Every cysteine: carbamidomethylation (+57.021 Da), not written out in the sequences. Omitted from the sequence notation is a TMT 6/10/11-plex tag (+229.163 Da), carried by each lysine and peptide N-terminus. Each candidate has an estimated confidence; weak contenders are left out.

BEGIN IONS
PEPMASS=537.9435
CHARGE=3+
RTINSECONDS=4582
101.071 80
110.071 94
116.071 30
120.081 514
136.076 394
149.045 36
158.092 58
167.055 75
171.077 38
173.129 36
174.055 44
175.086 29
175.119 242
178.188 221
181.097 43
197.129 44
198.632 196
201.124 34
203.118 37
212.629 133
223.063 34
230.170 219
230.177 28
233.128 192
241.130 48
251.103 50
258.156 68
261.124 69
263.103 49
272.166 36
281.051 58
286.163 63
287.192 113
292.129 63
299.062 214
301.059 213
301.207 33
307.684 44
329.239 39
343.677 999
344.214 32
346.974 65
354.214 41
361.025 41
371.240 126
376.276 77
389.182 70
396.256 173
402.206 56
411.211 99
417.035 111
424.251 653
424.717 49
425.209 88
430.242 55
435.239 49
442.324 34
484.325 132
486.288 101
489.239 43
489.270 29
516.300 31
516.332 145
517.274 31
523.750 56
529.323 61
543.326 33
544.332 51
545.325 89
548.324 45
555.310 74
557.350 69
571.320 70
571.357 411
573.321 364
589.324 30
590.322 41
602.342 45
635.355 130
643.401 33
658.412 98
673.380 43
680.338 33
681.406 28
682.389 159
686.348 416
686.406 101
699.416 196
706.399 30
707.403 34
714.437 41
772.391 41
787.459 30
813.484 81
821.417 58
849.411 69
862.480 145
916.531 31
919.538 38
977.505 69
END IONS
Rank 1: GHFDYQSLLM[Oxidation]R
Confidence in the match: very high
Modifications: oxidation on M10
Precursor error: +0.5 ppm
Matched intensity: 57%
Marked peaks: 175.119 = y1 +R; 435.239 = y3 +LM[Oxidation]; 548.324 = y4 +L; 635.355 = y5 +S; 287.192 = b1 +G; 424.251 = b2 +H; 212.629 = b2++; 571.320 = b3 +F; 286.163 = b3++; 686.348 = b4 +D; 343.677 = b4++; 849.411 = b5 +Y; 425.209 = b5++; 489.239 = b6++ +Q; 158.092 = y1-NH3; 258.156 = y2-CH4SO; 371.240 = y3-CH4SO; 484.325 = y4-CH4SO; 571.357 = y5-CH4SO; 699.416 = y6-CH4SO; 862.480 = y7-CH4SO; 977.505 = y8-CH4SO; 523.750 = b7-H2O++; 396.256 = a2; 543.326 = a3; 821.417 = a5; 173.129 = SL-CO internal; 201.124 = SL internal; 263.103 = FD internal; 292.129 = YQ internal; 101.071 = Imm-Q; 110.071 = Imm-H; 120.081 = Imm-F; 136.076 = Imm-Y; 230.170 = intact tag

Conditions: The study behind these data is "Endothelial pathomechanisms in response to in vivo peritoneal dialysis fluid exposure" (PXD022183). The biological source of the sample is Homo sapiens. Peptides were generated by digestion with trypsin. Measured on Q Exactive (HCD).